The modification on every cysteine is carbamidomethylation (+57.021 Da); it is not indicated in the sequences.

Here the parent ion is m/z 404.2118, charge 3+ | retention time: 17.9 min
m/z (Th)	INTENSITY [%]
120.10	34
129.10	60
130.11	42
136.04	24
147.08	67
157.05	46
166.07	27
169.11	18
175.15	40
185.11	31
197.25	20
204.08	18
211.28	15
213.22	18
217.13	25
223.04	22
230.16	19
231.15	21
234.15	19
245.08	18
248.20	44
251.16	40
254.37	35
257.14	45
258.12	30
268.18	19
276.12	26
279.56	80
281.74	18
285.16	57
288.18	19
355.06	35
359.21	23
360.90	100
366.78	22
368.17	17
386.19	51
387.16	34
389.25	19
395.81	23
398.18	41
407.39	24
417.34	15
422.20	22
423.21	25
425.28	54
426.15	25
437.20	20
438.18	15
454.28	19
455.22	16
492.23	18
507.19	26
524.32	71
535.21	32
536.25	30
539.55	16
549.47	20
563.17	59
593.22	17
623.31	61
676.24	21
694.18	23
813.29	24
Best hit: IHFHIADETK [99%]
Modifications: none
Chemical formula: C55H83N15O16
Theoretical neutral mass: 1209.6142 Da
Bond coverage: 8 of 9
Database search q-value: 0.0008
Protein's organism: Homo sapiens
Peaks accounted for:
y1: 147.08
y1-H2O: 129.10
y5: 563.17
y2: 248.20
b2: 251.16
imm. F: 120.10
b4: 535.21
y7²⁺: 407.39
y7: 813.29
y3-H2O: 359.21
a2: 223.04
y6: 676.24
y9²⁺: 549.47
b4²⁺: 268.18
y2-H2O: 230.16
y4: 492.23

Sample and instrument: Organisms in this study: Homo sapiens and Human coronavirus OC43. Recorded for this sample: strain: HEK293; material: cells. Enzymatic digestion was performed using trypsin. MS instrument: Orbitrap Fusion Lumos | fragmentation: HCD. Expect fragment mass errors of up to 0.5 m/z.